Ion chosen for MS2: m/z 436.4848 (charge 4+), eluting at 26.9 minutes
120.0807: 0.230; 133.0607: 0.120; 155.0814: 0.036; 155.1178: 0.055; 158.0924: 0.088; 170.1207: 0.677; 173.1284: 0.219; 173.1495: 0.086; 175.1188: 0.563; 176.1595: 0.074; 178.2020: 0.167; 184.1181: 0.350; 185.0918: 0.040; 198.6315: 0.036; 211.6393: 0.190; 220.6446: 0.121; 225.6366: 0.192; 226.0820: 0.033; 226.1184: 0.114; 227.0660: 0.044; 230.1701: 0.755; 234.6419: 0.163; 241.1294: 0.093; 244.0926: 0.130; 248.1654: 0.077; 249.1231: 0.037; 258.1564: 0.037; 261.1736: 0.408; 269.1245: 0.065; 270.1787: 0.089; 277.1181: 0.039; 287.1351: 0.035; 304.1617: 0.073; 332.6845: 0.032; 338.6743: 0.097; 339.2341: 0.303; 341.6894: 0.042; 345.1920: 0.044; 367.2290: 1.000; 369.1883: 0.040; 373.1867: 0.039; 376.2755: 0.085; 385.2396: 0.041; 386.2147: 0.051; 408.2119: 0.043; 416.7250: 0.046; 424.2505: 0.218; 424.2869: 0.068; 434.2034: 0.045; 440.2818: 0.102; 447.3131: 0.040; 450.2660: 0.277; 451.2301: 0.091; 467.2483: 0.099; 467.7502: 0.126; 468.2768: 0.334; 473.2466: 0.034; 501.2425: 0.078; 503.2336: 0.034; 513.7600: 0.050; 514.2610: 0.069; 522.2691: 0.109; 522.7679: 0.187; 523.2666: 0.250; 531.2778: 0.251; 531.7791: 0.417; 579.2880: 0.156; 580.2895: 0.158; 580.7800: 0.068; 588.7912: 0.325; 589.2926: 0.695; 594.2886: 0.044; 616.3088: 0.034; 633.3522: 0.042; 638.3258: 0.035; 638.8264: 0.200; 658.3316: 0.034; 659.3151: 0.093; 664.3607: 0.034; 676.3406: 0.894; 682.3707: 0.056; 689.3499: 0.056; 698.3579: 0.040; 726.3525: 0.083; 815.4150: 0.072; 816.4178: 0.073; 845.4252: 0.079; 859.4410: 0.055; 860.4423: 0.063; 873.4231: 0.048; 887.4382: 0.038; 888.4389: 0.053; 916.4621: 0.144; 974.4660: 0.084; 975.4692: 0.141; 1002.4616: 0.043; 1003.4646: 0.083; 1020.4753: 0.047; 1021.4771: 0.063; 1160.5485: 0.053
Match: (tmt)-HTVDQTRPGAFER
Estimated confidence: high, 99%
Molecular formula: C72[13C]4H120N23[15N]O23; Monoisotopic mass: 1741.9063 Da; Precursor error: +2.2 ppm; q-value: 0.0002; Protein match: Prolow-density lipoprotein receptor-related protein 1 (Lrp1, Q91ZX7); Species: Mus musculus; Neutral mass: 1741.910 Da; Order taken from the database: none
Interpreted peaks: 120.08: imm F | 155.08: int PG | 158.09: y1-NH3 | 175.12: y1 | 184.12: b1++ | 225.64: b2-H2O++ | 226.12: y3++ | 230.17: whole tag | 234.64: b2++ | 244.09: int DQ | 249.12: int FE-CO | 258.16: int TR | 277.12: int FE | 287.14: y2-NH3 | 304.16: y2 | 332.68: b4-H2O++ | 338.67: y6++ | 339.23: a1 | 341.69: b4++ | 367.23: b1 | 373.19: int PGAF | 386.21: int QTR | 408.21: y7-NH3++ | 416.73: y7++ | 434.20: y3-NH3 | 440.28: a2 | 450.27: b2-H2O | 451.23: y3 | 467.25: y8++ | 468.28: b2 | 501.24: int DQTR | 522.27: y4 | 522.77: y9-NH3++ | 531.28: y9++ | 579.29: y5 | 588.79: y10++ | 638.33: y11++ | 658.33: y6-H2O | 659.32: y6-NH3 | 664.36: b4-H2O | 676.34: y6 | 682.37: b4 | 815.42: y7-NH3 | 816.42: y7-NH3 M+1 | 916.46: y8-NH3

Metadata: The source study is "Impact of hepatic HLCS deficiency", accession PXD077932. This one is from Mus musculus. Conditions of this sample: run type: fraction series; material: liver; genotype: Hlcs floxed; time: 24 h fasted; tmt mix: eGFP-injected control and iCre-injected Hlcs liver knockout; fraction: 24. Proteolysis was carried out with trypsin. MS2 spectra: HCD, acquired on Orbitrap Fusion Lumos.